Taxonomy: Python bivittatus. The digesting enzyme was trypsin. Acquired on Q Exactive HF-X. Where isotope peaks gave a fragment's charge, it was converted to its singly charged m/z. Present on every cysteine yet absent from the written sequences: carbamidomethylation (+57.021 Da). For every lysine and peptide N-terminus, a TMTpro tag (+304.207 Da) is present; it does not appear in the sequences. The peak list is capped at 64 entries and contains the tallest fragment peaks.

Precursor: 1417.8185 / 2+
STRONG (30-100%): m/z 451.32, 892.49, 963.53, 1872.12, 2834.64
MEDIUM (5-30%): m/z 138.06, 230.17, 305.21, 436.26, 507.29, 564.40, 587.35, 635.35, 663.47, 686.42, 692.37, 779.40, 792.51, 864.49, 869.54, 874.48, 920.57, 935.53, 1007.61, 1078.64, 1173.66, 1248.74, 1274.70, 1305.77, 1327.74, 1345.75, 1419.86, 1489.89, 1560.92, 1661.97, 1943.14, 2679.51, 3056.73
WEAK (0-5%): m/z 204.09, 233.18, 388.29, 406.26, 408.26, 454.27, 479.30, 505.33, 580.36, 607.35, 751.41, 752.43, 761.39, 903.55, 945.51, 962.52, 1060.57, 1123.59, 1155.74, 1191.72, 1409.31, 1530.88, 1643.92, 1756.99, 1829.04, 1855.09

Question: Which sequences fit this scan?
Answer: MAQGSLAPLTAALGGIASQEVLK, probability 0.99

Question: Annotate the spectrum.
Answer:
963.53  b7
892.49  b6
451.32  y1
2834.64  p
1872.12  y16
1305.77  y10
779.40  b5
564.40  y2
635.35  b3
1078.64  y7
436.26  b1
1007.61  y6
663.47  y3
507.29  b2
874.48  b6-H2O
792.51  y4
1173.66  b9
1489.89  y12
305.21  whole tag
864.49  a6
692.37  b4
1248.74  y9
1661.97  y14
1327.74  b11-H2O
1345.75  b11
935.53  a7
920.57  y5
1274.70  b10
1943.14  y17
1560.92  y13
1756.99  b16
408.26  a1
1643.92  b15
1409.31  p-NH3++
1191.72  y8
607.35  a3
751.41  a5
761.39  b5-H2O
1855.09  y16-NH3
945.51  b7-H2O
454.27  int PLTAA
1060.57  b8
479.30  a2
903.55  y5-NH3

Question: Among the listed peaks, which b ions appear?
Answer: b1, b2, b3, b4, b5, b6, b7, b8, b9, b10, b11, b15 and b16.

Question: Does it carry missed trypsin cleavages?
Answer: None were missed.